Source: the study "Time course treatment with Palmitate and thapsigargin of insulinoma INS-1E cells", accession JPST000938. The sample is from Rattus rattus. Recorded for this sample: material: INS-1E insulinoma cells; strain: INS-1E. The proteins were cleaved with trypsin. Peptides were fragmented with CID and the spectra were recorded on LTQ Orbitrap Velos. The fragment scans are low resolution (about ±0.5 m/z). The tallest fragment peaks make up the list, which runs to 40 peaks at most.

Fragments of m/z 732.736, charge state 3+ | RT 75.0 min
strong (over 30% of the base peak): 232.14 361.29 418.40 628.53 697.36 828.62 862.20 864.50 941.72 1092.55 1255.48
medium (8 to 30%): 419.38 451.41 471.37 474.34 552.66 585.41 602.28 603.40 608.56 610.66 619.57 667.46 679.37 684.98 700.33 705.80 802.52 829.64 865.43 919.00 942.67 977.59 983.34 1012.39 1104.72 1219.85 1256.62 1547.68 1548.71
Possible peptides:
#1 (itraq8)-IPSLIIYDIM(ox)NELEGR (0.99)
Mods: an iTRAQ 8-plex tag on the N-terminus and oxidation on M10
Monoisotopic mass: 2195.1815 Da
Explained intensity: 81%
Peaks accounted for: 418.40 [b(1)] | 828.62 [b(5)] | 862.20 [b(12)++] | 941.72 [b(6)] | 864.50 [y(7)] | 232.14 [y(2)] | 628.53 [y(10)++] | 361.29 [y(3)] | 1255.48 [y(10)] | 1092.55 [y(9)] | 983.34 [b(14)++] | 471.37 [b(6)++] | 829.64 [b(5) iso1] | 942.67 [b(6) iso1] | 474.34 [y(4)] | 684.98 [y(11)++] | 1219.85 [b(8)] | 977.59 [y(8)] | 700.33 [y(6)-NH3] | 610.66 [b(8)++] | 919.00 [b(13)++] | 419.38 [b(1) iso1] | 603.40 [y(5)] | 1256.62 [y(10) iso1] | 619.57 [y(10)-H2O++] | 865.43 [y(7) iso1] | 1104.72 [b(7)] | 585.41 [y(5)-H2O]